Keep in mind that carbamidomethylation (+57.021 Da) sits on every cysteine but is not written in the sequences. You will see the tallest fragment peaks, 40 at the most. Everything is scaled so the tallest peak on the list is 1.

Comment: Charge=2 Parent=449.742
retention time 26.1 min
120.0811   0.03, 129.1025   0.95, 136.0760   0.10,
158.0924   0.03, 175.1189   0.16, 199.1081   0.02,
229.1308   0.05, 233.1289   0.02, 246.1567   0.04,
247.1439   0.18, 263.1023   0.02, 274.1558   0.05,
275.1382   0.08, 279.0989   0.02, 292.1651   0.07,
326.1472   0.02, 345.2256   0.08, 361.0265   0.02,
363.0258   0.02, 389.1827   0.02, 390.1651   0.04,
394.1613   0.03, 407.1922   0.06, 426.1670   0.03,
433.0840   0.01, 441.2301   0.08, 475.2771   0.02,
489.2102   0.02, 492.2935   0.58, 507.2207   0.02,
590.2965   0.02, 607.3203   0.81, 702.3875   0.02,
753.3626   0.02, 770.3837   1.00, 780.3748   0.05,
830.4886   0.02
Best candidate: KYDFVAR, probability 99%
Modified residues: none | Cleavages seen: 6 of 6 | From protein: Epidermal growth factor receptor kinase substrate 8 (EPS8, Q12929) | Location: 539-545 | Species: Homo sapiens
Peak labels:
120.0811  imm(F)
136.0760  imm(Y)
158.0924  y(1)-17
175.1189  y(1)
229.1308  y(2)-17
246.1567  y(2)
247.1439  FV internal
263.1023  DF internal
274.1558  b(2)-18
275.1382  b(2)-17
279.0989  YD internal
292.1651  b(2)
345.2256  y(3)
389.1827  b(3)-18
390.1651  b(3)-17
407.1922  b(3)
426.1670  YDF internal
441.2301  precursor-17^2
492.2935  y(4)
590.2965  y(5)-17
607.3203  y(5)
753.3626  y(6)-17
770.3837  y(6)

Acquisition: The biological source of the sample is Homo sapiens. Fragmentation: HCD.